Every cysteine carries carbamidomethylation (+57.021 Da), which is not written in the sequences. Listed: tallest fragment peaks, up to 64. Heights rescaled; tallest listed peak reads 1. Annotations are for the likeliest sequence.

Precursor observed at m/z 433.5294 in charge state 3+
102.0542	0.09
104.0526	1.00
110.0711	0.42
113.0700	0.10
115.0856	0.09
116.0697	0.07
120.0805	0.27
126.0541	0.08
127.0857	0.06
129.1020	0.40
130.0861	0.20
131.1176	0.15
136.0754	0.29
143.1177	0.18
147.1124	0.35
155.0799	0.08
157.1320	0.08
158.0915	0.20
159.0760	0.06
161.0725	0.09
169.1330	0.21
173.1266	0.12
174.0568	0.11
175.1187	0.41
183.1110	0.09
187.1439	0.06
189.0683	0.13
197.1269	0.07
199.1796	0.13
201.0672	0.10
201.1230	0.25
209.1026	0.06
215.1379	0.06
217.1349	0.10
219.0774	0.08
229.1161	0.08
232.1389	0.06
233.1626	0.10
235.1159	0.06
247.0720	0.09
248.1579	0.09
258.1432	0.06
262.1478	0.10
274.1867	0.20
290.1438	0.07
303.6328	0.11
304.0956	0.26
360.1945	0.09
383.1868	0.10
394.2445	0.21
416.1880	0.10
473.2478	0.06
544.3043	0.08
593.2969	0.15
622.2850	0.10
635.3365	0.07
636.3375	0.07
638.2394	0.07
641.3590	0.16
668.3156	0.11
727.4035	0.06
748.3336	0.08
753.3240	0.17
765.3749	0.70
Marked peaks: 104.0526: imm(M) | 765.3749: y7 | 110.0711: imm(H) | 175.1187: y1 | 304.0956: b3 | 158.0915: y1-NH3 | 668.3156: y6 | 383.1868: y7²⁺ | 247.0720: b2 | 360.1945: y3 | 748.3336: y7-NH3 | 219.0774: a2 | 232.1389: y2
Interpretation: MDGMVPGNHQGR [confident]
Modifications: none
Molecular formula: C51H83N19O17S2
Matched intensity: 36%
Source protein: Exonuclease 3'-5' domain-containing protein 2 (EXD2, Q9NVH0)
Organism: Homo sapiens
Precursor neutral mass: 1297.566 Da
Order taken from the database: M1-D2, M4-V5, G7-H9

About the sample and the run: The study covers Caenorhabditis elegans and Homo sapiens. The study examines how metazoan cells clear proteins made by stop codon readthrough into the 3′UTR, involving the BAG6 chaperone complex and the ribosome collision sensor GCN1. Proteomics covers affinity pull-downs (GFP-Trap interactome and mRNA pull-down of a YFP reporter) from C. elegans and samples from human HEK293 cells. The protease used was trypsin. For these measurements the instrument was Q Exactive HF and fragmentation was done by HCD.